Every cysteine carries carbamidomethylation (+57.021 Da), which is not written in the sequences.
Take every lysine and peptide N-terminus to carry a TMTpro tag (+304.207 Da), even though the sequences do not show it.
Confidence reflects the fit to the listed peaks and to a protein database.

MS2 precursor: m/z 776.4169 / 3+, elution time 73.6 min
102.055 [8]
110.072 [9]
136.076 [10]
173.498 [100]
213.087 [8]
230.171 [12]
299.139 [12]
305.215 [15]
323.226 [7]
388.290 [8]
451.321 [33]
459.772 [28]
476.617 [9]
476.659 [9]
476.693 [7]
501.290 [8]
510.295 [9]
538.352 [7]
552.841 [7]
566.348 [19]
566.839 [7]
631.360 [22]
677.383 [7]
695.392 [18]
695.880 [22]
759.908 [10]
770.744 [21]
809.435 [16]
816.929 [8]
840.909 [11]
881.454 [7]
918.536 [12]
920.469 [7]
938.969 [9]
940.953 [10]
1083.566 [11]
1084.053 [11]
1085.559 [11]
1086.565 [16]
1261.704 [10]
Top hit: RTIQDTLEEQNEDK, 99%
Chemical formula: C85[13C]14H165N23[15N]4O36 | Theoretical neutral mass: 2326.2262 Da | Share of listed intensity explained: 52% | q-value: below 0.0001 | Precursor neutral mass: 2326.229 Da | Order taken from the database: R1-D5
Peaks accounted for: 451.32 y1, 459.77 b5^2+, 695.88 b9^2+, 631.36 b8^2+, 770.74 p-NH3^3+, 566.35 y2, 695.39 y3, 809.44 y4, 305.22 whole tag, 918.54 b5, 759.91 b10^2+, 1261.70 b8, 938.97 b13^2+, 510.30 b6^2+, 102.06 immonium E, 501.29 b6-H2O^2+, 816.93 b11^2+, 566.84 b7^2+, 881.45 b12^2+, 920.47 y5-NH3, 677.38 y3-H2O

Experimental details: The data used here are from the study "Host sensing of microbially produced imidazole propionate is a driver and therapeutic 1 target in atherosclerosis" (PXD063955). The specimen is from Mus musculus. Cells lysed in 2% SDS/TCEP buffer with protease and phosphatase inhibitors, boiled, clarified; protein digested and analysed by LC-MS/MS on an Orbitrap Fusion, likely isobaric-labelled multiplexes with peptide fractions. Digested with trypsin. MS/MS on Orbitrap Fusion, fragmentation by HCD.